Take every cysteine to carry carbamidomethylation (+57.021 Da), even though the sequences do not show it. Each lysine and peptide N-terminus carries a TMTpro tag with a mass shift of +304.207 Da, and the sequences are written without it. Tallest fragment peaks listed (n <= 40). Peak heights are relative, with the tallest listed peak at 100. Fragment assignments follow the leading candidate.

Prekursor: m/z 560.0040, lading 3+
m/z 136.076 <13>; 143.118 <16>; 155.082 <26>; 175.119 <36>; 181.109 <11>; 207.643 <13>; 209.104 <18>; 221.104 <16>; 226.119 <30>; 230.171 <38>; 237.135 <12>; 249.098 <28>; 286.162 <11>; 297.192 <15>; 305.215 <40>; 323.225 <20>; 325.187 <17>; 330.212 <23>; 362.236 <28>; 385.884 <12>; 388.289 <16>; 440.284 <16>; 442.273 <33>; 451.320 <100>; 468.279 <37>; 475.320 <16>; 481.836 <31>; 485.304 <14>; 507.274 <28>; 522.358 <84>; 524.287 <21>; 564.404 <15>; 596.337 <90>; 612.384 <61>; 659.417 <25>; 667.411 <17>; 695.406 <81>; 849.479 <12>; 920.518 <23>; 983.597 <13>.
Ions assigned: y1 +K = 451.320, y2 +A = 522.358, y3 +H = 659.417, y3 2+ = 330.212, y7 = 983.597, b1 +Y = 468.279, b2 +Q = 596.337, b3 +V = 695.406, b5 +PG = 849.479, b6 +A = 920.518, a1 = 440.284, a3 = 667.411, int. PG = 155.082, int. HA-CO = 181.109, int. HA = 209.104, int. PGA = 226.119, int. VH = 237.135, int. QVP = 325.187, immonium Y = 136.076, whole tag = 305.215
Likeliest peptide: YQVPGAVHAK
Estimated confidence: 99%
Competing matches: none in contention
PTMs: only the fixed ones
Theoretical neutral mass: 1676.9859 Da
Precursor mass error: +2.5 ppm
Bond coverage: 8 of 9
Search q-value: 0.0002
Species: Rattus norvegicus

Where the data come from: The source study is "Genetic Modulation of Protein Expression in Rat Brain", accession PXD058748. Sample organism: Rattus norvegicus. Sample details: material: whole brain. The peptides result from digestion with trypsin. Fragmentation by HCD; spectra measured on Orbitrap Fusion.